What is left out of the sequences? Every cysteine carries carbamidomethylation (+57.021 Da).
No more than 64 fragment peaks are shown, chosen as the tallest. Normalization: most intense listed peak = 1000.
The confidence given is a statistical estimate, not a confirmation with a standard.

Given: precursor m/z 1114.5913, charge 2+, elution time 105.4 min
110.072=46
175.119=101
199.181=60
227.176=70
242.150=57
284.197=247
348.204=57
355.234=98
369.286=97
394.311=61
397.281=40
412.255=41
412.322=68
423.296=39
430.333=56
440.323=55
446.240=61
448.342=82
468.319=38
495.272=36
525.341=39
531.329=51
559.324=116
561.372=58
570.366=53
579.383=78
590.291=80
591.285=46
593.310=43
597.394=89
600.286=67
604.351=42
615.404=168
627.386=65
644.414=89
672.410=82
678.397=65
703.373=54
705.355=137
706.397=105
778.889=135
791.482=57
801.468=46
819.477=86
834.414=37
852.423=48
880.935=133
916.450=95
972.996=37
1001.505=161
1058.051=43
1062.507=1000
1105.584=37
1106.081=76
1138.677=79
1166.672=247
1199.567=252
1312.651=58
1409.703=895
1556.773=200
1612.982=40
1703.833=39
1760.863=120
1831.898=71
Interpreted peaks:
ion	m/z
y1 +R	175.119
y5	590.291
y6 +I	703.373
y7 +M	834.414
y9 +PM	1062.507
y10 +H	1199.567
y10 2+	600.286
y11 +L	1312.651
y12 +P	1409.703
y12 2+	705.355
y13 +F	1556.773
y13 2+	778.889
y14 +F	1703.833
y14 2+	852.423
y15 +G	1760.863
y15 2+	880.935
y16 +A	1831.898
y16 2+	916.450
y17 2+ +L	972.996
y18 2+ +G	1001.505
y19 2+ +L	1058.051
b2 +LL	227.176
b3 +G	284.197
b4 +L	397.281
b5 +A	468.319
b6 +G	525.341
b7 +F	672.410
b8 +F	819.477
b11 +PLH	1166.672
y10-H2O 2+	591.285
b8-H2O	801.468
a2	199.181
a4	369.286
a5	440.323
a7	644.414
a8	791.482
a11	1138.677
parent-H2O 2+	1105.584
parent-NH3 2+	1106.081
int(GLA)	242.150
int(PLH)	348.204
int(LGLA)	355.234
int(FPLH)	495.272
imm. H	110.072
Candidates, best first: {"LLGLAGFFPLHPMMITNAER": "very high"}
Formula: C103H162N26O25S2
Mass error: +1.6 ppm
Intensity explained: 80%
Protein match: Small ribosomal subunit protein bS16m (MRPS16, Q9Y3D3)
Precursor neutral mass: 2227.168 Da
Order not shown by the fragments: P12-M13, T16-E19

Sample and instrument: The sample originates from Homo sapiens. Experimental condition: material: bladder tissue; method: LC-MS/MS, Q Exactive HF. Protease used: trypsin. The fragments were produced by HCD.